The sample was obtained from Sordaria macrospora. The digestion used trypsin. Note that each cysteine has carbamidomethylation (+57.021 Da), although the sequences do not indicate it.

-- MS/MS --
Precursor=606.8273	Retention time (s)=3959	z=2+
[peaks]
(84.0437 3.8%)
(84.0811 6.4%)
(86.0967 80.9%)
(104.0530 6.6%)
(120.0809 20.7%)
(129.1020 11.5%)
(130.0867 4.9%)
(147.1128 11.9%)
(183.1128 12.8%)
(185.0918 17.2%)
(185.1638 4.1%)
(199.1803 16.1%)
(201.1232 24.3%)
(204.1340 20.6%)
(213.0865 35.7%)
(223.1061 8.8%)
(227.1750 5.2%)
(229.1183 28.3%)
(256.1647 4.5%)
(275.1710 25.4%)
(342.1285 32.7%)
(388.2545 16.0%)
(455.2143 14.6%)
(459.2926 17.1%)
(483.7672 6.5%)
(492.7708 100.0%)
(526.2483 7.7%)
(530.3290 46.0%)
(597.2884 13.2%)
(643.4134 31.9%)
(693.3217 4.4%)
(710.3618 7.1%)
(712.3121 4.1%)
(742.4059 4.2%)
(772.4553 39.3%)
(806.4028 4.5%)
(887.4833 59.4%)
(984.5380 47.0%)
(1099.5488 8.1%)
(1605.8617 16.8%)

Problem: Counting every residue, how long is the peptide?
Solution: It contains 12 residues.

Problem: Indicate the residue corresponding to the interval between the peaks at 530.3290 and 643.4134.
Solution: Gap 113.0844: leucine or isoleucine (L/I), residue mass 113.0841.

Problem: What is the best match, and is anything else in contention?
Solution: IDPDELAALAGK
Confidence: 99%

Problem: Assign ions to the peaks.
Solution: y1 = 147.1128; y2 = 204.1340; y3 = 275.1710; y4 = 388.2545; y5 = 459.2926; y6 = 530.3290; y7 = 643.4134; y8 = 772.4553; y9 = 887.4833; y10 = 984.5380; y10++ = 492.7708; b2 = 229.1183; y1-H2O = 129.1020; y1-NH3 = 130.0867; y10-H2O++ = 483.7672; a2 = 201.1232; int DP-CO = 185.0918; int DP = 213.0865; int LAA = 256.1647; int PDE = 342.1285; int PDEL = 455.2143; int PDELA = 526.2483; int PDELAA = 597.2884; imm(E-H2O) = 84.0437; imm(K-NH3) = 84.0811; imm(L/I) = 86.0967

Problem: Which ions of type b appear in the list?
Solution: b2.

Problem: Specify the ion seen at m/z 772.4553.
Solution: m/z 772.4553, ion y8, the last 8 residues (ELAALAGK), charge 1+.

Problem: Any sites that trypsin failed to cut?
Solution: The peptide contains none.

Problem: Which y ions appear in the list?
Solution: y1, y2, y3, y4, y5, y6, y7, y8, y9 and y10.